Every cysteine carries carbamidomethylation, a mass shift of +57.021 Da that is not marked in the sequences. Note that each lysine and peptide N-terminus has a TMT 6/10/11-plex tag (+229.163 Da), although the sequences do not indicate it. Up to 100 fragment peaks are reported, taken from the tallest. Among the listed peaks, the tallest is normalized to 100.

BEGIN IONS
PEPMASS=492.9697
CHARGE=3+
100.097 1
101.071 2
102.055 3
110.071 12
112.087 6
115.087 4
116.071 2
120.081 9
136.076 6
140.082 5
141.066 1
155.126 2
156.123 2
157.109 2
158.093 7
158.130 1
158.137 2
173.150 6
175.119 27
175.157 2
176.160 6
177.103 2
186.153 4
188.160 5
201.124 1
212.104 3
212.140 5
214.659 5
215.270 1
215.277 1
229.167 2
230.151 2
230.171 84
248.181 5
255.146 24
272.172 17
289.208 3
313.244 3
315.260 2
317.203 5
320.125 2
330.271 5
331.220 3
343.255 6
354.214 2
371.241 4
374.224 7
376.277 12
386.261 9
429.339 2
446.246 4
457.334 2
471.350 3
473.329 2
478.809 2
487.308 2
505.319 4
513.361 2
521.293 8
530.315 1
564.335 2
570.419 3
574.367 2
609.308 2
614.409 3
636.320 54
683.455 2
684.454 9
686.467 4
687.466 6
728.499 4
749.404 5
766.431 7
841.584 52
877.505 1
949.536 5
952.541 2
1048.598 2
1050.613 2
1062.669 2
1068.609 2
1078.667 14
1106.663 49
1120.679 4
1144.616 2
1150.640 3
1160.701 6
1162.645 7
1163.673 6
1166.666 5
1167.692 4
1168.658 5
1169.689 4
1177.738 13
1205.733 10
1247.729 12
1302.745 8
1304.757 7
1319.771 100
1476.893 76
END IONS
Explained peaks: y1 +R at 175.119, y2 +P at 272.172, y3 +V at 371.241, y4 +K at 728.499, y5 +I at 841.584, y6 2+ +D at 478.809, y8 +GF at 1160.701, b1 +S at 317.203, b2 +G at 374.224, b3 +F at 521.293, b4 +D at 636.320, b5 +I at 749.404, b6 +K at 1106.663, b7 +V at 1205.733, y1-H2O at 157.109, y1-NH3 at 158.093, y2-NH3 at 255.146, y3-NH3 at 354.214, a1 at 289.208, a6 at 1078.667, a7 at 1177.738, p at 1476.893, internal GFD at 320.125, internal IKV at 570.419, imm. R-NH3 at 112.087, imm. F at 120.081, intact tag at 230.171
Call: SGFDIKVPR, firm
Modifications: only the fixed ones
Formula: C62[13C]8H115N15[15N]2O17
Monoisotopic mass: 1475.8866 Da
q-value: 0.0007
Protein: Cytoplasmic FMR1-interacting protein 1 (CYFIP1, Q7L576)
Observed mass: 1475.887 Da
Residues whose order the peaks leave open: none

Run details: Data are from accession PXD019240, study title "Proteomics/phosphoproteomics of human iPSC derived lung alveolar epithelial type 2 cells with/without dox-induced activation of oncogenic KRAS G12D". organism=Homo sapiens. Recorded for this sample: strain: iPSC line with NKX2-1 GFP and SFTPC tdTomato reporters; material: iPSC-derived alveolar epithelial type 2 cells; genotype: doxycycline-inducible KRAS G12D in AAVS1; extract: whole proteome; tmt mix: doxycycline vs vehicle. enzyme=trypsin. Instrument = Q Exactive HF-X. These are deconvoluted peaks, so an ion of higher charge, the precursor included, can appear at its 1+ m/z.